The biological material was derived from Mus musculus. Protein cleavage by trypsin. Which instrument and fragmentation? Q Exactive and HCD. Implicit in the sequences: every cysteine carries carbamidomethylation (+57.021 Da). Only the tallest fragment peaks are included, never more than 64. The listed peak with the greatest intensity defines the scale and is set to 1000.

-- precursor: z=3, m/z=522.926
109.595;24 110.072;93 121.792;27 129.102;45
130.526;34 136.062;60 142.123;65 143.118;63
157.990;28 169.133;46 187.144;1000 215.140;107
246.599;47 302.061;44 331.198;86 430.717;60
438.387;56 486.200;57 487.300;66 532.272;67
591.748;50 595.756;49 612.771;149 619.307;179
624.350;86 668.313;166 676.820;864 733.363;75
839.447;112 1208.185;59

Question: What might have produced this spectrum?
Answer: TIDSSSHSQHRPSK
P(correct): 0.99

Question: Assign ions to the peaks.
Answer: y3 +PSK (331.20); y4 +R (487.30); y7 +SQH (839.45); y9²⁺ +SH (532.27); y11²⁺ +SS (619.31); y12²⁺ +D (676.82); y13²⁺ +I (733.36); b2 +TI (215.14); y1-H2O (129.10); y12-NH3²⁺ (668.31); a2 (187.14); immonium H (110.07)